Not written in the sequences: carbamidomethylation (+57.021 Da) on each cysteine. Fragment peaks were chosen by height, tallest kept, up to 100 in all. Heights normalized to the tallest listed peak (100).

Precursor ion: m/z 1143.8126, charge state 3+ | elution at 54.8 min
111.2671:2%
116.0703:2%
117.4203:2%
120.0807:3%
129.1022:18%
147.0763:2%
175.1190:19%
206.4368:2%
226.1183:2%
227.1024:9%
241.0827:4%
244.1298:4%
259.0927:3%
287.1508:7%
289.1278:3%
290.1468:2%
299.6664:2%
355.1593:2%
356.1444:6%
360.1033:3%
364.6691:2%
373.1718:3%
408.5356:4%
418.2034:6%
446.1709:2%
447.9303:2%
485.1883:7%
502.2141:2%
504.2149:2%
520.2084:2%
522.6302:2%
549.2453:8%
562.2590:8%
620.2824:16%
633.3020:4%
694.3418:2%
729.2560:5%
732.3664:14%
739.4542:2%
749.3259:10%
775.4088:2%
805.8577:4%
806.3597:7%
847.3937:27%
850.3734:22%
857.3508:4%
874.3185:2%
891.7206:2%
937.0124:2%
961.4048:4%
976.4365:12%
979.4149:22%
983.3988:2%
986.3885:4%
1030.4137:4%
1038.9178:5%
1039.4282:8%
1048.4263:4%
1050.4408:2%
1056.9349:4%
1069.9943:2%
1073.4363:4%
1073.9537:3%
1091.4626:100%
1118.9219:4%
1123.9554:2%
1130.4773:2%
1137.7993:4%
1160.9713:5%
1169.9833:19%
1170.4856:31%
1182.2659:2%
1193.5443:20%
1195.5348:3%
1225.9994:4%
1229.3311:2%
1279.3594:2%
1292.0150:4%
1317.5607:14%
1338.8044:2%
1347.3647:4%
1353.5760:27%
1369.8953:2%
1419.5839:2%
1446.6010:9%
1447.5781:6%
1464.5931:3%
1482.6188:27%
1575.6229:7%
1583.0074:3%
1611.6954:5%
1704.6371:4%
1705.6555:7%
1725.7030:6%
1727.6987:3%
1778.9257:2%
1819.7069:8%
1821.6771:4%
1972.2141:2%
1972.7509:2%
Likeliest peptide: FREEAVDEDPEEEEDKECTLETEAMQDR, probability 99%
Elemental formula: C138H213N37O61S2; Theoretical neutral mass: 3428.4144 Da; Mass error: +0.5 ppm; Share of listed intensity explained: 76%; Backbone bonds with an ion: 20 of 27; Measured neutral mass: 3428.416 Da
Ion assignments: imm. F (120.0807), y1 (175.1190), int. PE (227.1024), int. EE-H2O (241.0827), int. DK (244.1298), int. EE (259.0927), b2-NH3 (287.1508), y2 (290.1468), int. EDK-H2O (355.1593), int. PEE (356.1444), int. DED (360.1033), int. EDK (373.1718), y3 (418.2034), int. AMQD (446.1709), int. PEEE (485.1883), int. EEDK (502.2141), int. ECTL (504.2149), y4 (549.2453), b4 (562.2590), y5 (620.2824), b5 (633.3020), int. PEEEED (729.2560), b6 (732.3664), y6 (749.3259), y13(2+) (805.8577), y13(2+) isotope (806.3597), b7 (847.3937), y7 (850.3734), y8-H2O (961.4048), b8 (976.4365), y8 (979.4149), b17-NH3(2+) (1030.4137), b17(2+) (1038.9178), b17(2+) isotope (1039.4282), y17-NH3(2+) (1048.4263), y17(2+) (1056.9349), b9 (1091.4626), precursor-H2O(3+) (1137.7993), y19(2+) (1169.9833), y19(2+) isotope (1170.4856), y10 (1193.5443), b20(2+) (1225.9994), y21(2+) (1292.0150), b11 (1317.5607), y11 (1353.5760), b12 (1446.6010), y12-H2O (1464.5931), y12 (1482.6188), b15 (1819.7069)

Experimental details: This sample is of Homo sapiens origin. The sample: clinical group: histologically normal; time: adult; material: testis; extract: basic reversed-phase peptide fractionation; method: basic reversed-phase fractionation, LTQ Orbitrap Elite; fraction: 10. The protein sample was treated with trypsin for digestion. Method used for fragmentation: HCD.